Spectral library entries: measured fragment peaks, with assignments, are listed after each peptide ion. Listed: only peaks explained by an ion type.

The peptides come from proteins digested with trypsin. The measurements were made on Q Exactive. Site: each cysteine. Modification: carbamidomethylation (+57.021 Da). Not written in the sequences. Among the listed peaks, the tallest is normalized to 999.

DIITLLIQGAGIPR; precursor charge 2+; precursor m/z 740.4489
  (175.119 123) = y1
  (187.144 96) = IT-CO internal
  (197.128 86) = IT-H2O internal
  (201.123 609) = a2
  (215.139 222) = IT internal
  (227.174 56) = II internal
  (229.118 483) = b2
  (255.145 224) = y2-NH3
  (272.171 449) = y2
  (310.213 71) = IIT-H2O internal
  (328.223 97) = IIT internal
  (342.202 213) = b3
  (425.239 670) = b4-H2O
  (442.273 63) = y4
  (443.250 166) = b4
  (538.324 262) = b5-H2O
  (556.324 92) = b5
  (570.338 421) = y6
  (669.414 68) = b6
  (698.391 424) = y7
  (811.480 999) = y8
  (924.558 920) = y9
  (1037.639 219) = y10
  (1138.683 378) = y11
Estimated confidence: 0.99

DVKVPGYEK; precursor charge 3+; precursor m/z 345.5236
  (101.107 26) = immonium K
  (102.055 50) = immonium E
  (129.103 999) = y1-H2O
  (136.076 376) = immonium Y
  (147.113 201) = y1
  (187.108 320) = a2
  (215.102 13) = b2
  (258.146 168) = y2-H2O
  (276.155 75) = y2
  (297.151 36) = y5++
  (318.147 71) = PGY internal
  (325.187 20) = b3-H2O
  (343.197 28) = b3
  (424.256 37) = b4-H2O
  (439.220 43) = y3
  (442.267 129) = b4
  (447.187 41) = PGYE internal
  (496.239 132) = y4
  (593.292 147) = y5
Estimated confidence: 0.99

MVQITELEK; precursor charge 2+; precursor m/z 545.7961
  (101.071 207) = immonium Q
  (102.056 115) = immonium E
  (104.053 414) = immonium M
  (129.103 318) = y1-H2O
  (130.086 230) = y1-NH3
  (147.112 216) = y1
  (187.144 36) = IT-CO internal
  (197.129 189) = IT-H2O internal
  (203.121 999) = a2
  (213.088 55) = TE-H2O internal
  (214.155 65) = QI-CO internal
  (215.139 132) = IT internal
  (228.134 77) = VQ internal
  (231.097 83) = TE internal
  (231.117 130) = b2
  (242.149 75) = QI internal
  (258.145 223) = y2-H2O
  (276.156 152) = y2
  (326.171 133) = ITE-H2O internal
  (344.181 116) = ITE internal
  (389.239 211) = y3
  (421.736 110) = y7-H2O++
  (472.242 61) = QITE internal
  (518.283 41) = y4
  (619.329 220) = y5
  (732.408 166) = y6
  (842.455 81) = y7-H2O
  (843.434 190) = y7-NH3
  (860.478 82) = y7
  (959.551 51) = y8
Estimated confidence: 0.99

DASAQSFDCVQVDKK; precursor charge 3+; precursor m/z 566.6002
  (101.071 309) = immonium Q
  (120.081 666) = immonium F
  (129.103 778) = y1-H2O
  (133.043 123) = immonium C(cam)
  (147.113 345) = y1
  (159.077 999) = a2
  (187.072 343) = b2
  (187.108 180) = y3-NH3++
  (256.093 175) = b3-H2O
  (274.104 124) = b3
  (275.208 233) = y2
  (287.136 41) = SAQ internal
  (390.236 152) = y3
  (489.303 57) = y4
  (600.337 85) = y5-NH3
  (617.361 117) = y5
  (668.819 81) = y11-NH3++
  (876.461 47) = y7
  (991.485 89) = y8
Estimated confidence: 0.99